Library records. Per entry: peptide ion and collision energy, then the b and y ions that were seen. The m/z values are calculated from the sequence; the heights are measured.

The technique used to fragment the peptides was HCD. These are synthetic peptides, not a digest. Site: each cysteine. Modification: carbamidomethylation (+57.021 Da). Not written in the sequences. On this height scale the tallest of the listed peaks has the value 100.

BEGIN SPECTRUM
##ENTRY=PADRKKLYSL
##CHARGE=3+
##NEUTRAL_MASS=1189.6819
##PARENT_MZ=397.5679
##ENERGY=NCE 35
│ mz │ I │ label │
│ 132.102 │ 100 │ y1 │
│ 169.097 │ 14 │ b2 │
│ 219.134 │ 56 │ y2 │
│ 220.616 │ 2 │ b4^2 │
│ 284.124 │ 16 │ b3 │
│ 284.664 │ 2 │ b5^2 │
│ 312.192 │ 4 │ y5^2 │
│ 348.711 │ 19 │ b6^2 │
│ 376.239 │ 3 │ y6^2 │
│ 405.253 │ 22 │ b7^2 │
│ 454.290 │ 5 │ y7^2 │
│ 486.785 │ 18 │ b8^2 │
│ 511.803 │ 3 │ y8^2 │
│ 530.301 │ 13 │ b9^2 │
│ 547.322 │ 29 │ y9^2 │
│ 568.320 │ 18 │ b5 │
│ 623.376 │ 3 │ y5 │
│ 696.415 │ 23 │ b6 │
│ 809.499 │ 8 │ b7 │
END SPECTRUM

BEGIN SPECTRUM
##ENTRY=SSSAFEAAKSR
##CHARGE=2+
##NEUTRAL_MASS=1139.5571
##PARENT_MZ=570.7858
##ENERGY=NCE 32
│ mz │ I │ label │
│ 175.071 │ 26 │ b2 │
│ 175.119 │ 9 │ y1 │
│ 262.103 │ 15 │ b3 │
│ 262.151 │ 17 │ y2 │
│ 266.664 │ 2 │ y5^2 │
│ 331.185 │ 5 │ y6^2 │
│ 333.140 │ 19 │ b4 │
│ 390.246 │ 17 │ y3 │
│ 404.719 │ 38 │ y7^2 │
│ 440.238 │ 33 │ y8^2 │
│ 461.283 │ 36 │ y4 │
│ 480.209 │ 5 │ b5 │
│ 483.754 │ 73 │ y9^2 │
│ 527.270 │ 32 │ y10^2 │
│ 532.320 │ 77 │ y5 │
│ 609.251 │ 3 │ b6 │
│ 661.363 │ 100 │ y6 │
│ 680.289 │ 2 │ b7 │
│ 808.431 │ 100 │ y7 │
│ 879.468 │ 37 │ y8 │
│ 966.500 │ 35 │ y9 │
│ 1053.532 │ 2 │ y10 │
END SPECTRUM

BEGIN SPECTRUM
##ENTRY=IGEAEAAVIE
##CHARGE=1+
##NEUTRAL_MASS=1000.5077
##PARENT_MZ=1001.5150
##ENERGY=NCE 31
│ mz │ I │ label │
│ 148.060 │ 2 │ y1 │
│ 171.113 │ 9 │ b2 │
│ 261.145 │ 15 │ y2 │
│ 300.155 │ 22 │ b3 │
│ 371.193 │ 54 │ b4 │
│ 431.250 │ 1 │ y4 │
│ 500.235 │ 23 │ b5 │
│ 502.287 │ 2 │ y5 │
│ 571.272 │ 44 │ b6 │
│ 642.309 │ 100 │ b7 │
│ 741.378 │ 56 │ b8 │
│ 854.462 │ 5 │ b9 │
END SPECTRUM

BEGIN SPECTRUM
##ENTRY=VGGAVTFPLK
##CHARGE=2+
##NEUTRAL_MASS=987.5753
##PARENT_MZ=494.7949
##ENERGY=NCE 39
│ mz │ I │ label │
│ 147.113 │ 19 │ y1 │
│ 157.097 │ 21 │ b2 │
│ 214.119 │ 22 │ b3 │
│ 260.197 │ 12 │ y2 │
│ 285.156 │ 11 │ b4 │
│ 357.250 │ 100 │ y3 │
│ 504.318 │ 23 │ y4 │
│ 605.366 │ 20 │ y5 │
│ 704.434 │ 10 │ y6 │
│ 775.471 │ 3 │ y7 │
│ 832.493 │ 8 │ y8 │
│ 889.514 │ 24 │ y9 │
END SPECTRUM

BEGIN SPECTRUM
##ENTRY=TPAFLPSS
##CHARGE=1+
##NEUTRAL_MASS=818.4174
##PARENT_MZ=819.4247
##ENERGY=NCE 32
│ mz │ I │ label │
│ 199.108 │ 16 │ b2 │
│ 270.145 │ 62 │ b3 │
│ 290.135 │ 62 │ y3 │
│ 403.219 │ 18 │ y4 │
│ 417.213 │ 100 │ b4 │
│ 530.297 │ 32 │ b5 │
END SPECTRUM

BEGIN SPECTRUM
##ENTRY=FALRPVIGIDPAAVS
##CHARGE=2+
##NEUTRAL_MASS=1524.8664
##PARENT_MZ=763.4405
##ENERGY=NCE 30
│ mz │ I │ label │
│ 205.118 │ 19 │ y2 │
│ 219.113 │ 5 │ b2 │
│ 276.155 │ 3 │ y3 │
│ 332.197 │ 1 │ b3 │
│ 427.766 │ 3 │ b8^2 │
│ 444.245 │ 18 │ y5 │
│ 484.308 │ 5 │ b9^2 │
│ 488.298 │ 11 │ b4 │
│ 541.821 │ 46 │ b10^2 │
│ 559.272 │ 3 │ y6 │
│ 590.348 │ 68 │ b11^2 │
│ 625.866 │ 34 │ b12^2 │
│ 661.385 │ 30 │ b13^2 │
│ 684.419 │ 10 │ b6 │
│ 710.919 │ 3 │ b14^2 │
│ 797.503 │ 18 │ b7 │
│ 842.462 │ 3 │ y9 │
│ 854.525 │ 11 │ b8 │
│ 941.530 │ 1 │ y10 │
│ 967.609 │ 35 │ b9 │
│ 1038.583 │ 2 │ y11 │
│ 1082.636 │ 100 │ b10 │
│ 1250.726 │ 11 │ b12 │
│ 1307.768 │ 2 │ y13 │
│ 1321.763 │ 29 │ b13 │
END SPECTRUM